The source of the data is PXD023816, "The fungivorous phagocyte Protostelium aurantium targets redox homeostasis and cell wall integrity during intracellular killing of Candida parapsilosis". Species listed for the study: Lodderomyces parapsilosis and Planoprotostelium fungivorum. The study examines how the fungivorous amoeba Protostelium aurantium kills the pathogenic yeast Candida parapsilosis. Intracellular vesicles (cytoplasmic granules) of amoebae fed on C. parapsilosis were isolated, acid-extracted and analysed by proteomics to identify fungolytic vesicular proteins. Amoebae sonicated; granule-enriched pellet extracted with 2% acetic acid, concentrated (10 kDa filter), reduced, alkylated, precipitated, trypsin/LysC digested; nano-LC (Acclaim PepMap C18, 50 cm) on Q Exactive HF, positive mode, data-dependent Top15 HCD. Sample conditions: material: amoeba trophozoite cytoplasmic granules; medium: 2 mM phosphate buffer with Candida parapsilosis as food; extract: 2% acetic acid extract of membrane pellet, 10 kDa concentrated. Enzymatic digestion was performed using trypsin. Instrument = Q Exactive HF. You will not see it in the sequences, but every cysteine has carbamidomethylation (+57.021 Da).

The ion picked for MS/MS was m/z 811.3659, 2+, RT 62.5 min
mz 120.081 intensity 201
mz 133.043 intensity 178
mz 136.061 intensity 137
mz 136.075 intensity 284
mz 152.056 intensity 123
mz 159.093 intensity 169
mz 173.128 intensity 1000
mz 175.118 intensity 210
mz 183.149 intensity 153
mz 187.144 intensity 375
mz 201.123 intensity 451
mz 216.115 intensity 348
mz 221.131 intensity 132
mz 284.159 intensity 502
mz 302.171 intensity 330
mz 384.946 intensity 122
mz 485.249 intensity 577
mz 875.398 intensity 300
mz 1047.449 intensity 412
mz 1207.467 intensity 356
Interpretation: SLTLCGDQFDYFR (high)
Mods: only the fixed ones; Molecular formula: C72H104N18O23S; Precursor error: -4.3 ppm; Bond coverage: 7 of 12; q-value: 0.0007; Observed mass: 1620.717 Da
Assignments: {"120.081": "imm(F)", "133.043": "imm(C(cam))", "136.075": "imm(Y)", "173.128": "a2", "175.118": "y1", "201.123": "b2", "284.159": "b3-H2O", "302.171": "b3", "485.249": "y3", "875.398": "b8", "1047.449": "y8", "1207.467": "y9"}